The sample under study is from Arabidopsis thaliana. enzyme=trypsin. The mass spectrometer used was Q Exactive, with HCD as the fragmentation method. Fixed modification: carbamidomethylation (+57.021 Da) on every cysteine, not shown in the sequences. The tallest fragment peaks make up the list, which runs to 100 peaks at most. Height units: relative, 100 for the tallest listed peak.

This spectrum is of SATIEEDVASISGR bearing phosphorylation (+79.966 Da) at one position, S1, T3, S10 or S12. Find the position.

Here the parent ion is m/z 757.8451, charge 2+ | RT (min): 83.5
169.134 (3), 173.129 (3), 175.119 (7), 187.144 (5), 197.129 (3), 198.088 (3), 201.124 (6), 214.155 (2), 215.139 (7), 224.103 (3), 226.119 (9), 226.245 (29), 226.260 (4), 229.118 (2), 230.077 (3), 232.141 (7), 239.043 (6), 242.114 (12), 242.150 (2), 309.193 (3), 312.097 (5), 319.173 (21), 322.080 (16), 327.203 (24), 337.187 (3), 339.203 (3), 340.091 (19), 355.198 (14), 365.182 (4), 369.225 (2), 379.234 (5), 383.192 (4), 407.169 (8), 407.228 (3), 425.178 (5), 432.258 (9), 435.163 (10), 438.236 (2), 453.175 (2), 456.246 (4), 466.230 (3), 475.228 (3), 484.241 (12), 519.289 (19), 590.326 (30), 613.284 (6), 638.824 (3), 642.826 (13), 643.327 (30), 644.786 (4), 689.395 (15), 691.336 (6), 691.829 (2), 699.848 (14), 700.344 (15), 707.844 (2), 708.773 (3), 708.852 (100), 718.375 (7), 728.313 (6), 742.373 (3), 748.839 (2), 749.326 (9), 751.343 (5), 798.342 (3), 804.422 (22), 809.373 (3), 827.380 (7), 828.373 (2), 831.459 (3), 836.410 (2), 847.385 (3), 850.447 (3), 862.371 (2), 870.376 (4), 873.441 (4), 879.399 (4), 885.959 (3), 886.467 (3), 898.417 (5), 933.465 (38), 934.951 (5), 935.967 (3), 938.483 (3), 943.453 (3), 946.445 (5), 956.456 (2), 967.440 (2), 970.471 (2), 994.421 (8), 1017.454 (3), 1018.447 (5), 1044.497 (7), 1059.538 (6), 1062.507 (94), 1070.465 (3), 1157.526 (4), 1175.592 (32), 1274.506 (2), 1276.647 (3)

Ion(s) b2 at 239.043, y12++ at 638.824 and y12 at 1276.647: match for S1, no match for T3. The fragment evidence, y9 at 933.465, y10 at 1062.507 and y11 at 1175.592, agrees with S1 but not with S10. Fits S1, not S12: y9 at 933.465, y10 at 1062.507 and y11 at 1175.592. Answer: S1 (S[+79.9663]ATIEEDVASISGR).

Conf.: 99%
Labelled peaks: 173.129 is int. SI-CO, 175.119 is y1, 187.144 is int. TI-CO, 197.129 is int. TI-H2O, 201.124 is int. SI, 215.139 is int. TI, 232.141 is y2, 239.043 is b2, 242.114 is b3-H3PO4, 312.097 is a3, 319.173 is y3, 322.080 is b3-H2O, 340.091 is b3, 355.198 is b4-H3PO4, 425.178 is a4, 432.258 is y4, 435.163 is b4-H2O, 453.175 is b4, 484.241 is b5-H3PO4, 519.289 is y5, 590.326 is y6, 613.284 is b6-H3PO4, 638.824 is y12++, 689.395 is y7, 708.852 is precursor-H3PO4++, 728.313 is b7-H3PO4, 748.839 is precursor-H2O++, 749.326 is precursor-NH3++, 804.422 is y8, 827.380 is b8-H3PO4, 898.417 is b9-H3PO4, 933.465 is y9, 1044.497 is y10-H2O, 1062.507 is y10, 1175.592 is y11, 1276.647 is y12